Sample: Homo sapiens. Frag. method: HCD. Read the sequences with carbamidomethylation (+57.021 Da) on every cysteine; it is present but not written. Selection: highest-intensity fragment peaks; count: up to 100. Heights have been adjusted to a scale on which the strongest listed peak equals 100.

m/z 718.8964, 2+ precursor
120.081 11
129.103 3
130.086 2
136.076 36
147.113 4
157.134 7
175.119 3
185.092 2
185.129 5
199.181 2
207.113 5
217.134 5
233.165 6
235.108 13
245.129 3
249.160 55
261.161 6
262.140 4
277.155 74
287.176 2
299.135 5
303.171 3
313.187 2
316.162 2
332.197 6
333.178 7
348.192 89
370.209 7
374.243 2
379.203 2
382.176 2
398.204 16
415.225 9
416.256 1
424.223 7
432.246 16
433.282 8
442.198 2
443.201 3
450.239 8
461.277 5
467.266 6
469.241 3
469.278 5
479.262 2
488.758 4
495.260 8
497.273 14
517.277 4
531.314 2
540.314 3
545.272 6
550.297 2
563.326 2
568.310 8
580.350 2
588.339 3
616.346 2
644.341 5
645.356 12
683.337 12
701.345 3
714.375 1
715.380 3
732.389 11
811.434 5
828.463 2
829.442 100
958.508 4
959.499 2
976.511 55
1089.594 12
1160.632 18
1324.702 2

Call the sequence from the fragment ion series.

The precursor, m/z 718.8964 with charge state 2+, has neutral mass 1435.778 Da.

y series, C-terminal residue first, counted from water plus a proton (19.018):
y1 147.113: +128.095 = K
y2 262.140: +115.027 = D
y3 333.178: +71.038 = A
y4 432.246: +99.068 = V
y5 531.314: +99.068 = V
y6 588.339: +57.025 = G
y7 645.356: +57.017 = G
y8 732.389: +87.033 = S
y9 829.442: +97.053 = P
y10 976.511: +147.069 = F
y11 1089.594: +113.083 = L/I
y12 1160.632: +71.038 = A
The whole peptide (MH+) lies 276.15 above the last y ion, matching a gap that fits L/I + Y (order open)

Stepping through the b ions from the N-terminus, beginning from a proton (1.007):
b2 277.155: +276.148 = a gap that fits L/I + Y (order open)
b3 348.192: +71.037 = A
b4 461.277: +113.085 = L/I

So far the sequence reads <gap 276.148>ALFPSGGVVADK, with masses in place of the unread parts. Leu and Ile weigh the same, so both are written L.

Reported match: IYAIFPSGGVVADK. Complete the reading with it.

- IY: calculated 276.147, observed 276.148
Whole peptide: calculated 1435.771 Da, measured 1435.778.

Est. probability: 99%
Matched peaks: immonium F 120.081; y1-H2O 129.103; y1-NH3 130.086; immonium Y 136.076; y1 147.113; internal AI-CO 157.134; internal PS 185.092; internal AI 185.129; internal YA-CO 207.113; internal FP-CO 217.134; internal IF-CO 233.165; internal YA 235.108; internal FP 245.129; a2 249.160; internal IF 261.161; y2 262.140; b2 277.155; internal PSGG 299.135; internal GGVV 313.187; internal AIF 332.197; y3 333.178; b3 348.192; internal PSGGV 398.204; y9++ 415.225; y4 432.246; a4 433.282; b4 461.277; y10++ 488.758; internal YAIF 495.260; internal PSGGVV 497.273; y5 531.314; y6 588.339; y7 645.356; y8-H2O 714.375; y8 732.389; y9-H2O 811.434; y9 829.442; y10-H2O 958.508; y10 976.511; y11 1089.594; y12 1160.632